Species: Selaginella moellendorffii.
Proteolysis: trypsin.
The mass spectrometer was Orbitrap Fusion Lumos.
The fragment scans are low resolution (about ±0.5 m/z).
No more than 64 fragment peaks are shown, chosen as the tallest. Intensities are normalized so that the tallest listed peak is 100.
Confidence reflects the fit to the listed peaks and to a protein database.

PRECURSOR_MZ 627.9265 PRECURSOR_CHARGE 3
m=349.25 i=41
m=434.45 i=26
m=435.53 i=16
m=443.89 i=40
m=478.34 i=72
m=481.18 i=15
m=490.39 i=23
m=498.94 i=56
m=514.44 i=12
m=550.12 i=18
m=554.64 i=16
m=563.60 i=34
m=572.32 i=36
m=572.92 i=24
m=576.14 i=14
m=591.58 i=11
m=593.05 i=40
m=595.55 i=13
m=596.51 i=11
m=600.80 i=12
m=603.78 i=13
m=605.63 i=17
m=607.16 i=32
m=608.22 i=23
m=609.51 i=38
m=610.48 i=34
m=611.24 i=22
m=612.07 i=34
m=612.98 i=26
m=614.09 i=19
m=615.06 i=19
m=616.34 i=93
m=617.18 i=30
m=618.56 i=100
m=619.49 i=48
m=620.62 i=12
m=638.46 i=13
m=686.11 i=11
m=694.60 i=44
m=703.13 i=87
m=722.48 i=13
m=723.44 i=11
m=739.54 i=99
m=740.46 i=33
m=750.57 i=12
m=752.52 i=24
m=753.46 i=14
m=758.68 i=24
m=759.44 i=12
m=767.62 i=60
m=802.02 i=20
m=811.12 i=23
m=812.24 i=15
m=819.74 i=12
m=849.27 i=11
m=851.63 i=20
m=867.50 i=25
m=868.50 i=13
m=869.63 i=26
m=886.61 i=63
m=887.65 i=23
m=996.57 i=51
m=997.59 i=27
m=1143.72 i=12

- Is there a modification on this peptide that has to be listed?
  Modifications to report: none.

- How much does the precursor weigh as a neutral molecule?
  From (m/z − 1.00728) × 3 we get 1880.758 Da.

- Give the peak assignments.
  349.25 is y3, 434.45 is b8(2+), 443.89 is y7(2+), 478.34 is y4, 498.94 is b9(2+), 572.32 is b10(2+), 638.46 is b6, 703.13 is b12(2+), 722.48 is y6-NH3, 739.54 is y6, 740.46 is y6 13C, 752.52 is b7, 753.46 is b7 13C, 767.62 is b13(2+), 802.02 is y13(2+) or b14-H2O(2+), 811.12 is b14(2+), 867.50 is b8, 868.50 is b8 13C, 886.61 is y7, 887.65 is y7 13C, 996.57 is b9, 997.59 is b9 13C, 1143.72 is b10

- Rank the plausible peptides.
  AHANDENDEFNFESSR, probability 0.99